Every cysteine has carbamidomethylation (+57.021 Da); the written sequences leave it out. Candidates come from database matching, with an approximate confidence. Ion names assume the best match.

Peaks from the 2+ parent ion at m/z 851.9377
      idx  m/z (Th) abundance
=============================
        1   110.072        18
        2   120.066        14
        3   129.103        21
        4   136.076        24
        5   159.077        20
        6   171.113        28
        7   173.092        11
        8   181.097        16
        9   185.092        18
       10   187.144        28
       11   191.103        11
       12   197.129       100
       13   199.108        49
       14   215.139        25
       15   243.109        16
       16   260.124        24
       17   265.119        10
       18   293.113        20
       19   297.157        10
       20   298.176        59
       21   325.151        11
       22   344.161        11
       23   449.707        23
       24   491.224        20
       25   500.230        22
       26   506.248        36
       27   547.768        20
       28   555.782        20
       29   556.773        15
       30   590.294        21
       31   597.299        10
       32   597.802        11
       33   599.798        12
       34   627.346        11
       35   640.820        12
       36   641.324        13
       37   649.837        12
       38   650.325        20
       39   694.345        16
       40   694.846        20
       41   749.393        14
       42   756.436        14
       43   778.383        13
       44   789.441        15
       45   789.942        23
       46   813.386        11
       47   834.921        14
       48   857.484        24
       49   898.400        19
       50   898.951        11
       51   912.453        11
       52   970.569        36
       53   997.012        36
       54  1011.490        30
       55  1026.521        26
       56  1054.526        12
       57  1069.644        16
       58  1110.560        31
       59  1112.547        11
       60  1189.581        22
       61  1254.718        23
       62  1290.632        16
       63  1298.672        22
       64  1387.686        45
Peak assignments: 110.072 -> immonium H | 120.066 -> y1 | 136.076 -> immonium Y | 173.092 -> y2-18 | 187.144 -> a2 | 191.103 -> y2 | 197.129 -> b2-18 | 215.139 -> b2 | 260.124 -> y3-18 | 298.176 -> b3-18 | 627.346 -> y6 | 694.345 -> y13^2 | 694.846 -> y13^2 M+1 | 1026.521 -> y10 | 1189.581 -> y11 | 1290.632 -> y12 | 1387.686 -> y13
First choice: LTTPTYGDLNHLVSAT
Posterior probability: 99%
PTMs: none
Formula: C75H119N19O26
Precursor error: +2.0 ppm
Intensity explained: 35%
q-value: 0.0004
Peptide ends: one end was not made by the enzyme
Order not fixed by the main ion series: L1-T2, G7-N10, H11-S14

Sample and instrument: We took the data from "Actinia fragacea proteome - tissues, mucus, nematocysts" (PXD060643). The material is from Actinia fragacea. Cleaved with trypsin. These are HCD spectra acquired on Q Exactive HF.